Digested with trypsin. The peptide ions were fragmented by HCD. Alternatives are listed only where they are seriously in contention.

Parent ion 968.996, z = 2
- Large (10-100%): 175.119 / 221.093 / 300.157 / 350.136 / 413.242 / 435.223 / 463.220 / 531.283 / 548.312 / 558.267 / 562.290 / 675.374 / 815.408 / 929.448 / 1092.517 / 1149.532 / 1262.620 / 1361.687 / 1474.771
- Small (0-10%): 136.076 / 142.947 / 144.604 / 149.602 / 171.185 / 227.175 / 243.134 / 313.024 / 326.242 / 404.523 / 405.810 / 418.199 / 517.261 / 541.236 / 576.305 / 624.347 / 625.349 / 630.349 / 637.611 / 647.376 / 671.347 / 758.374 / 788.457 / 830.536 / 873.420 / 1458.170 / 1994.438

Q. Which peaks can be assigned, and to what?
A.
- 175.119: y1+ +R
- 558.267: y5+
- 671.347: y6+ +L
- 815.408: y8+ +GS
- 929.448: y9+ +N
- 1092.517: y10+ +Y
- 1149.532: y11+ +G
- 1262.620: y12+ +L
- 1361.687: y13+ +V
- 1474.771: y14+ +I
- 221.093: b2+ +YG
- 350.136: b3+ +E
- 463.220: b4+ +L
- 576.305: b5+ +I
- 675.374: b6+ +V
- 788.457: b7+ +L
- 541.236: y5-NH3+
- 435.223: a4+
- 548.312: a5+
- 647.376: a6+
- 227.175: internal LI
- 243.134: internal EL
- 300.157: internal GEL
- 326.242: internal LIV
- 413.242: internal GELI
- 136.076: immonium Y

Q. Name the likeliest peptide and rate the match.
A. YGELIVLGYNGSLPNGDR
Reliability: near certain
Alternatives: n/a